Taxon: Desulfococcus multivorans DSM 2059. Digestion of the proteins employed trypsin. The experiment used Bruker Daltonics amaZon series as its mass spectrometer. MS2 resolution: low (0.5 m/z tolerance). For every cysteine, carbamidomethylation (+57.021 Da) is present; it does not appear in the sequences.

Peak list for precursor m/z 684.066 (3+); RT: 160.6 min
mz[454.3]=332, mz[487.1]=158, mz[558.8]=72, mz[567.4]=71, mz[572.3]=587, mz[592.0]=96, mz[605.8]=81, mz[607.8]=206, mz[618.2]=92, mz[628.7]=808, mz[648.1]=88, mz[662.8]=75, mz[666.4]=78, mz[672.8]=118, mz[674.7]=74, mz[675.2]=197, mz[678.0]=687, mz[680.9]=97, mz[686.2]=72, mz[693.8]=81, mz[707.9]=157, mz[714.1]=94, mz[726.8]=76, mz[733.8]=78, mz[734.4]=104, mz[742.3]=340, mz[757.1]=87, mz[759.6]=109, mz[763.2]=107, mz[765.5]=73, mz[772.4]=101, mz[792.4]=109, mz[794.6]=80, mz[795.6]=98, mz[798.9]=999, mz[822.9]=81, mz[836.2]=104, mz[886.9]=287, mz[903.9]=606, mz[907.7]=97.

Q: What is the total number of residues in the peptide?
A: 18 amino acid residues.

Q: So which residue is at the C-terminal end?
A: Residue: lysine (K).

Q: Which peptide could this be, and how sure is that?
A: {"YNKDDSIHGILVQLPLPK": "confident"}

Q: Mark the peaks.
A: 454.3: y4, 567.4: y5, 572.3: b10²⁺, 592.0: y16³⁺, 607.8: y11²⁺, 618.2: b5-H2O, 628.7: b11²⁺, 707.9: y13²⁺, 742.3: b13²⁺, 765.5: y14²⁺, 794.6: y7, 798.9: b14²⁺, 822.9: y15²⁺, 836.2: b7, 886.9: y16²⁺, 903.9: b16²⁺, 907.7: y8

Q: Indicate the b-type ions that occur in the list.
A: b7, b10, b11, b13, b14 and b16.

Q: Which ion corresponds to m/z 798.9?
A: The annotation at m/z 798.9 is b14²⁺, which stands for the first 14 residues (YNKDDSIHGILVQL), charge 2+.

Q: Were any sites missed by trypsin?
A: 1 found, after K3.

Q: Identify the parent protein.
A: Bifunctional protein FolD (folD, S7U6M3), residues 86 to 103.